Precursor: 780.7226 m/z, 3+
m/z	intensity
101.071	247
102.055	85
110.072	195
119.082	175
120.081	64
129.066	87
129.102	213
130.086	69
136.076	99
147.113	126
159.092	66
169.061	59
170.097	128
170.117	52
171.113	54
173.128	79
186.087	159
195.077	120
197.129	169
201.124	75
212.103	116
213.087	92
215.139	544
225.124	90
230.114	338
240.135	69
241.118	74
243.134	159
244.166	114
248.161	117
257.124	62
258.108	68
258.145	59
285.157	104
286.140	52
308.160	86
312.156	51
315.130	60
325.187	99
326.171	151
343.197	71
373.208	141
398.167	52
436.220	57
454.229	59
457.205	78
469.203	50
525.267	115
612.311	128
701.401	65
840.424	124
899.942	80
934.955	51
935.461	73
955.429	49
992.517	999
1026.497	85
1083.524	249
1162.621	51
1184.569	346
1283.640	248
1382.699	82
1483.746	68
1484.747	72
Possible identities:
#1 ELTQAGQETVVTGWGYRSETK 0.99
Calculated monoisotopic mass: 2339.1394 Da; Mass error: +2.8 ppm; Intensity explained: 48%; Cleavages seen: 11 of 20; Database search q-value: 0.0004; Protein match: Vitamin K-dependent protein C (PROC, Q28380); Position in protein: 56-76; Observed mass: 2339.146 Da; Residues the ladder does not order: E1-L2, T3-Q4, A5-E8, G15-E19
Peak annotations: 101.071: imm(Q), 102.055: a1+, 129.102: y1-H2O+, 130.086: y1-NH3+, 136.076: imm(Y), 147.113: y1+, 159.092: imm(W), 215.139: a2+, 225.124: b2-H2O+, 240.135: int. VTG-H2O, 243.134: b2+, 248.161: y2+, 257.124: int. QAG, 258.145: int. VTG, 315.130: int. GQE, 325.187: int. LTQ-H2O, 326.171: b3-H2O+, 343.197: int. LTQ, 454.229: b4-H2O+, 525.267: b5-H2O+, 840.424: y7+, 934.955: y17++, 935.461: y17++ M+1, 1026.497: y8+, 1083.524: y9+, 1184.569: y10+, 1283.640: y11+, 1382.699: y12+, 1483.746: y13+, 1484.747: y13+ M+1

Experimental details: Taxonomy: Equus caballus. Conditions of this sample: material: synovial fluid; extract: ProteoMiner depleted. Digestion enzyme: trypsin. Measurements were performed with Q Exactive as the instrument.